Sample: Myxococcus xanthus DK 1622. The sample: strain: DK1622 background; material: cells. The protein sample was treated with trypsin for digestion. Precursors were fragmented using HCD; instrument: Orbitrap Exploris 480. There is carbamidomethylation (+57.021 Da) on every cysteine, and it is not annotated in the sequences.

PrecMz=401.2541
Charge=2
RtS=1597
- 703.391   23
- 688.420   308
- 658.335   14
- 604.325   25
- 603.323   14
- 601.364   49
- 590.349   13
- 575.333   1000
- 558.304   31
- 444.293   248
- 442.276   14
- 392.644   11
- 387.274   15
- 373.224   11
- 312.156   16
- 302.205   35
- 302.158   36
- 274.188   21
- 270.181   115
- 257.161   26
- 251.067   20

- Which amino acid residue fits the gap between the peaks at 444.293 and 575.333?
  Taking the difference yields 131.040, in agreement with methionine (M), residue mass 131.040.

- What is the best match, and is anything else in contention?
  ILMGLVR 99%

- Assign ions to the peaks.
  257.161 -> y2-NH3 | 270.181 -> internal-GLV | 274.188 -> y2 | 387.274 -> y3 | 444.293 -> y4 | 558.304 -> y5-NH3 | 575.333 -> y5 | 688.420 -> y6

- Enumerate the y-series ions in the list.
  y2, y3, y4, y5 and y6.

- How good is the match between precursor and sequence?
  Theoretical m/z = 401.2544, thus error = -0.7 ppm.

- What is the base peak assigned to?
  The ion y5 gives the peak at m/z 575.333; it corresponds to the last 5 residues (MGLVR), charge 1+.